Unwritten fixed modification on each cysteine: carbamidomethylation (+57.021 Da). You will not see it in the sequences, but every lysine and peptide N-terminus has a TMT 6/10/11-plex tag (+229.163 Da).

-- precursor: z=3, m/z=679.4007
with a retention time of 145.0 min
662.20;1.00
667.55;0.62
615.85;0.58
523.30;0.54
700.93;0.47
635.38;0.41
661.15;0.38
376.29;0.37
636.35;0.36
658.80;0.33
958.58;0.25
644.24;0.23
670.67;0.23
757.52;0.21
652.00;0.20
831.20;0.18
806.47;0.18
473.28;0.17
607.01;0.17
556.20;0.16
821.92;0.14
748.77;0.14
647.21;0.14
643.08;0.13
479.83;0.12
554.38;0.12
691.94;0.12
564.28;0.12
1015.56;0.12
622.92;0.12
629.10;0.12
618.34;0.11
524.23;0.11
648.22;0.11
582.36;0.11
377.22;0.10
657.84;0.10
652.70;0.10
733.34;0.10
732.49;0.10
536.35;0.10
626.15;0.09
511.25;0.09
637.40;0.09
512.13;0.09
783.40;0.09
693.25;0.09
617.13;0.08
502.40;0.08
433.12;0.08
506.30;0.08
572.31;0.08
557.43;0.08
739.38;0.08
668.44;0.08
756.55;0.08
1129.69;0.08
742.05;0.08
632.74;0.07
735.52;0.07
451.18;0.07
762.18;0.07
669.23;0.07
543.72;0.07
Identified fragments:
376.29	y1
377.22	y1 isotope
506.30	b2
511.25	y7^2
523.30	y2
524.23	y2 isotope
607.01	b9-18^2
615.85	b9^2
618.34	y3-18
635.38	b10-18^2
636.35	y3
637.40	y3 isotope
691.94	b11-18^2
700.93	b11^2
732.49	b4 or y4-17
806.47	y5
831.20	b13^2
958.58	b6
1015.56	b7
1129.69	b8
Best match: YLPELLGNTGLLM[Oxidation]K
How sure: 0.99
Modifications: oxidation on M13
Chemical formula: C88[13C]8H160N18[15N]2O25S
Calculated monoisotopic mass: 2035.1793 Da
Error: +0.5 ppm
Matched intensity: 40%
Backbone bonds with an ion: 8 of 13
Organism: Homo sapiens
Measured neutral mass: 2035.180 Da

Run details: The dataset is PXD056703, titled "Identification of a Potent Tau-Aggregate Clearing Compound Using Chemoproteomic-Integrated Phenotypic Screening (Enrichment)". The sample was prepared from Homo sapiens. Conditions of this sample: strain: SH-SY5Y; material: cell lysate; extract: streptavidin enrichment of probe-labelled proteins. Protease: trypsin. Fragmentation by CID; spectra measured on Orbitrap Fusion Lumos. Fragment m/z values are accurate only to about 0.5.